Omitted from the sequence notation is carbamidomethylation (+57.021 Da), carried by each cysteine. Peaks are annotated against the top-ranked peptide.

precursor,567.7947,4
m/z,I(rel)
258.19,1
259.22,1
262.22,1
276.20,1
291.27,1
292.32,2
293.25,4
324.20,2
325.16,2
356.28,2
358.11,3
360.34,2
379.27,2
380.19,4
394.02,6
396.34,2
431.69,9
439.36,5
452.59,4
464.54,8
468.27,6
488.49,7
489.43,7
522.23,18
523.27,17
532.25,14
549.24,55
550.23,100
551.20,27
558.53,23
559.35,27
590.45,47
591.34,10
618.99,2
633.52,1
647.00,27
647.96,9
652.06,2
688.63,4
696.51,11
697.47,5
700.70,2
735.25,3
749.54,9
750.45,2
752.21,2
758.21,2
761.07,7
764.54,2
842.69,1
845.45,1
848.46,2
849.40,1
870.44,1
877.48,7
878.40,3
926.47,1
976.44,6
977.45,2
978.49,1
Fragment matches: {"y6++": 379.27, "y9++ +FQM[Oxidation]": 590.45, "y10++ +I": 647.00, "y10+++": 431.69, "y11++ +V": 696.51, "y12++ +E": 761.07, "b5++": 293.25, "b7 +YE": 877.48, "b7++": 439.36, "b8 +V": 976.44, "b10++ +IF": 618.99, "b7 13C": 878.40, "b8 13C": 977.45}
First choice: LKDDIYEVIFQM[Oxidation]VEEKPR [99%]
Molecular formula: C102H162N24O32S; Calculated monoisotopic mass: 2267.1508 Da; Precursor mass error: -0.5 ppm; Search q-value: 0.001; Precursor neutral mass: 2267.150 Da; Order taken from the database: L1-I5, Q11-M12, V13-R18

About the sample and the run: The material is from Arabidopsis thaliana. Proteins were digested with trypsin. Acquired on LTQ Orbitrap Velos. Expect fragment mass errors of up to 0.5 m/z.